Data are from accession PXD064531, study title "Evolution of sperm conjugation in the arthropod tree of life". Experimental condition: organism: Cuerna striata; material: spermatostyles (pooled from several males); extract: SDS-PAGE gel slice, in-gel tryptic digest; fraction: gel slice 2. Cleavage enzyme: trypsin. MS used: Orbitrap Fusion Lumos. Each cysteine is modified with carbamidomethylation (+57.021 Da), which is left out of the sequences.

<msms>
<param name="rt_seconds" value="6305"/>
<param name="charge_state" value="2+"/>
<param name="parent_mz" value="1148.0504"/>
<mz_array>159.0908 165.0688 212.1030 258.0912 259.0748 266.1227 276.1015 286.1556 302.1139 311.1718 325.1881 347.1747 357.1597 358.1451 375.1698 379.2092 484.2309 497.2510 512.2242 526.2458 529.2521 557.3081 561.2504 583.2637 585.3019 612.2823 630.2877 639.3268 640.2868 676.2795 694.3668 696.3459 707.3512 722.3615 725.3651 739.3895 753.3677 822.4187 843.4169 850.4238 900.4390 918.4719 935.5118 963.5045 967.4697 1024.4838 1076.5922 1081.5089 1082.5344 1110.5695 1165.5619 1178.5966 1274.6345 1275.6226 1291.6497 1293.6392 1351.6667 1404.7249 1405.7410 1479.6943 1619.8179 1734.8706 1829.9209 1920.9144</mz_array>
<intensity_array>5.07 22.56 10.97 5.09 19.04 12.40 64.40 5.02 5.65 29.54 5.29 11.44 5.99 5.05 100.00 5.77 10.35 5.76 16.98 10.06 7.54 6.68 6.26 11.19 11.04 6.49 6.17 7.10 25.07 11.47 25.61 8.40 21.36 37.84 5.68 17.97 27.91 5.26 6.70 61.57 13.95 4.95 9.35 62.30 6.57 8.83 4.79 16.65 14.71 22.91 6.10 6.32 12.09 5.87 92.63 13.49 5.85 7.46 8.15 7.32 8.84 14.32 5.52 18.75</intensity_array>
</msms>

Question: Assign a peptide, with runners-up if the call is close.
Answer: {"M(+15.99)QVWDSQLPIGGPYHQIFY": 0.99}

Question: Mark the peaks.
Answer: 159.0908 -> immonium W, 212.1030 -> b2-CH4SO, 258.0912 -> b2-H2O, 259.0748 -> b2-NH3, 266.1227 -> int. HQ, 276.1015 -> b2, 286.1556 -> int. VW, 302.1139 -> int. WD, 311.1718 -> b3-CH4SO, 325.1881 -> int. PIGG, 347.1747 -> a3, 357.1597 -> b3-H2O, 358.1451 -> b3-NH3, 375.1698 -> b3, 379.2092 -> int. HQI, 497.2510 -> b4-CH4SO, 561.2504 -> b4, 585.3019 -> int. PIGGPY, 612.2823 -> b5-CH4SO, 639.3268 -> int. PYHQI, 676.2795 -> b5, 707.3512 -> y5, 967.4697 -> y7, 1024.4838 -> y8, 1081.5089 -> y9, 1274.6345 -> y11-NH3, 1291.6497 -> y11, 1404.7249 -> y12, 1619.8179 -> y14, 1734.8706 -> y15, 1920.9144 -> y16

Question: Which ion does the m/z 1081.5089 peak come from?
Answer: Assignment for m/z 1081.5089: y9, i.e. the last 9 residues (GGPYHQIFY), charge 1+.